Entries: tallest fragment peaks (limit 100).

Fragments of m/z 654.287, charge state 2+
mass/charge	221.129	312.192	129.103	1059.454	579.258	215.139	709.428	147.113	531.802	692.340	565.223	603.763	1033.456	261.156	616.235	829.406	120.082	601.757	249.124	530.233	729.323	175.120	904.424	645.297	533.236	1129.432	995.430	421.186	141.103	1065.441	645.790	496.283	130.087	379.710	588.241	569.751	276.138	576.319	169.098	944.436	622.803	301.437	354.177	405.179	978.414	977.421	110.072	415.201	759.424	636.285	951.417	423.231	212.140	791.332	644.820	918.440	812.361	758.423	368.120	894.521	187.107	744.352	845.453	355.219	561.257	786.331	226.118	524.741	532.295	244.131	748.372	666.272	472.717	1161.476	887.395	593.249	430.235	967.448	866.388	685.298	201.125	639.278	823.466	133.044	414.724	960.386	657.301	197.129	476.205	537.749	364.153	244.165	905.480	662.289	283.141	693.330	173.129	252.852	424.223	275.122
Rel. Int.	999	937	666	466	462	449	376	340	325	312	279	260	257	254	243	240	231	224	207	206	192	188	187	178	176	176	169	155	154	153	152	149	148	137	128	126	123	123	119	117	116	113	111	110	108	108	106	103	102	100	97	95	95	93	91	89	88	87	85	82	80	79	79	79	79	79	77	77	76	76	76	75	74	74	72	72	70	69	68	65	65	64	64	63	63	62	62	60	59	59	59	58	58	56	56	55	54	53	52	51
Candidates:
  TFDDHLGTC(cam)NK (0.99)
Modifications: carbamidomethylation on C9
Calculated mass: 1306.5612 Da
Bonds covered: 10 of 10
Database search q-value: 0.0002
Protein match: Novel protein (si:ch211-240l19.8, Q5RI57)
Taxon: Danio rerio
Order not shown by the fragments: none
Assignments:
| m/z | ion |
|---|---|
| 147.113 | y1+ |
| 261.156 | y2+ |
| 421.186 | y3+ |
| 579.258 | y5+ |
| 692.340 | y6+ |
| 829.406 | y7+ |
| 415.201 | y7++ |
| 944.436 | y8+ |
| 472.717 | y8++ |
| 1059.454 | y9+ |
| 530.233 | y9++ |
| 603.763 | y10++ |
| 249.124 | b2+ |
| 364.153 | b3+ |
| 616.235 | b5+ |
| 729.323 | b6+ |
| 786.331 | b7+ |
| 887.395 | b8+ |
| 1161.476 | b10+ |
| 129.103 | y1-H2O+ |
| 130.087 | y1-NH3+ |
| 244.131 | y2-NH3+ |
| 812.361 | y7-NH3+ |
| 221.129 | a2+ |
| 588.241 | a5+ |
| 368.120 | internal-DDH |
| 110.072 | Imm-H |
| 120.082 | Imm-F |
| 133.044 | Imm-C(cam) |

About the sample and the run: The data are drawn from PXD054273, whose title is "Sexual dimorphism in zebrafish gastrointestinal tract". Species sampled: Danio rerio. GI tract homogenized in 1% SDS with sonication; proteins run ~2 cm into 12% SDS-PAGE, in-gel reduction, alkylation and trypsin digestion; peptides extracted with formic acid/acetonitrile; label-free LC-MS/MS on Q Exactive HF. Conditions of this sample: material: gastrointestinal tract. The protease used was trypsin. How were the spectra acquired? On Q Exactive HF, using HCD.